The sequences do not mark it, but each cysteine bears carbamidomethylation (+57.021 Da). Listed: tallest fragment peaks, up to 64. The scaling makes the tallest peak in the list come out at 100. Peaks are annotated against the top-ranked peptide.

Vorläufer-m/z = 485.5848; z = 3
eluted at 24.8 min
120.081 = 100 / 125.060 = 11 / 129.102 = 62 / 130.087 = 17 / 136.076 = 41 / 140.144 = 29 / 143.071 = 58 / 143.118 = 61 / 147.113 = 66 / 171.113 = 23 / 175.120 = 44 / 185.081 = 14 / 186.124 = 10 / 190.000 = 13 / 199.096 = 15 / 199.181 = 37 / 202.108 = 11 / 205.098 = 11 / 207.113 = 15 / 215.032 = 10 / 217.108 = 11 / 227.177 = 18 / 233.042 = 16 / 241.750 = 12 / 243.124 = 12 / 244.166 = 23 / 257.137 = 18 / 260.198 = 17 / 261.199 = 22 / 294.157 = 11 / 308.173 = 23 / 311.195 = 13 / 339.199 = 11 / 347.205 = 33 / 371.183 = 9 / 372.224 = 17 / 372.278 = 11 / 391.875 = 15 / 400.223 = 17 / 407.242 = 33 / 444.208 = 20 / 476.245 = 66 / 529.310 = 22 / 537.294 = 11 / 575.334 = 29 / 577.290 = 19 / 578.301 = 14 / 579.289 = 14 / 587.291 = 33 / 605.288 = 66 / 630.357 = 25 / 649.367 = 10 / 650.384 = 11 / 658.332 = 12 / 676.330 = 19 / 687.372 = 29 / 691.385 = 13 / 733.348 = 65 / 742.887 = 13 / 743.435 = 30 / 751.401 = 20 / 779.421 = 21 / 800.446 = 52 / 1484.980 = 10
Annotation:
175.120,y1 +R
347.205,y3 +TA
476.245,y4 +E
605.288,y5 +E
676.330,y6 +A
733.348,y7 +G
171.113,b2 +IG
308.173,b3 +H
407.242,b4 +V
575.334,b6 +PA
779.421,b8 +FG
143.118,a2
294.157,int(GHV)
120.081,immonium F
Peptide call: IGHVPAFGAEETAR - 99%
Formula: C64H99N19O20
Error: +0.8 ppm
Cleavages seen: 10 of 13
Neutral mass: 1453.733 Da
Order taken from the database: I1-G2, P5-A6, T12-A13

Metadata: For digestion, trypsin was used. The spectra come from LTQ Orbitrap Elite, and fragmentation was by HCD.